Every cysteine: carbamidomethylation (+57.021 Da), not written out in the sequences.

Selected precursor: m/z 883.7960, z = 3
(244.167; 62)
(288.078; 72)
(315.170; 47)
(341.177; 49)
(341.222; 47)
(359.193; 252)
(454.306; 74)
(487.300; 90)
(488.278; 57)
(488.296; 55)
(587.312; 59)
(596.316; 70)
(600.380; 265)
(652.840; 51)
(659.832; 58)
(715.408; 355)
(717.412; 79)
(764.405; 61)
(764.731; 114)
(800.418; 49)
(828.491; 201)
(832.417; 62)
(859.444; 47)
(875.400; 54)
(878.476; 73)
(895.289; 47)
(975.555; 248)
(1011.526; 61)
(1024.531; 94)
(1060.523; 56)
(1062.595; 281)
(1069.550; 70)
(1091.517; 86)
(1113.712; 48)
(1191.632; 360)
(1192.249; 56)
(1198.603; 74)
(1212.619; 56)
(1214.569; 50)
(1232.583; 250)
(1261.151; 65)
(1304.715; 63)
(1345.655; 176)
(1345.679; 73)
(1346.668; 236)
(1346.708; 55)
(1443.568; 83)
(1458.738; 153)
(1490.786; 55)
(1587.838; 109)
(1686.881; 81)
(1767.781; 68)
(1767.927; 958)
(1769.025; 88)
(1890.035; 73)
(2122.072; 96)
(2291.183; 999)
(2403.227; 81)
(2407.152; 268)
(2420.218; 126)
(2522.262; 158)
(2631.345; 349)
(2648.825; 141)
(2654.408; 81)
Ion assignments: y2 +PK (244.167) | y4 +SR (487.300) | y5 +I (600.380) | y6 +D (715.408) | y7 +L (828.491) | y8 +F (975.555) | y8^2+ (488.278) | y9 +S (1062.595) | y10 +E (1191.632) | y10^2+ (596.316) | y11 +I (1304.715) | y18^2+ (1011.526) | y21 +PAT (2291.183) | y22 +E (2420.218) | y23^2+ +T (1261.151) | b3 +KTE (359.193) | b8 (832.417) | b10 +ID (1060.523) | b12 +GD (1232.583) | b13 +L (1345.655) | b14 +I (1458.738) | y10-H2O^2+ (587.312) | y15-H2O (1686.881) | y22-NH3 (2403.227) | b3-H2O (341.177) | b12-H2O (1214.569) | b13 isotope (1346.668)
Leading candidate: KTEPATGFIDGDLIESFLDISRPK
How sure: 99%
Next best: n/a
Modifications: none | Molecular formula: C119H189N29O39 | Explained intensity: 54% | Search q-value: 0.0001 | Protein: DNA damage-binding protein 1 (DDB1, Q16531) | Position in protein: 1081-1104 | Protein's organism: Homo sapiens | Order not shown by the fragments: P4-T6, G7-F8, I9-D10, G11-D12, S21-R22, P23-K24

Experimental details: The biological source of the sample is Homo sapiens. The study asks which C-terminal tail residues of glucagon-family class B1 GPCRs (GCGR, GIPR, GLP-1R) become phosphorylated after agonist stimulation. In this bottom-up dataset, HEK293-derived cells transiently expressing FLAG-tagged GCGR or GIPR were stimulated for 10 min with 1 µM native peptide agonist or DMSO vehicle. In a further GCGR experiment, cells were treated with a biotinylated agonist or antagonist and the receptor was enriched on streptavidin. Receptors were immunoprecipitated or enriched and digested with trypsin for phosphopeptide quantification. Experimental condition: strain: FreeStyle 293-F; material: cells; treatment: vehicle (DMSO); time: 10 min. Protein digestion was performed with trypsin.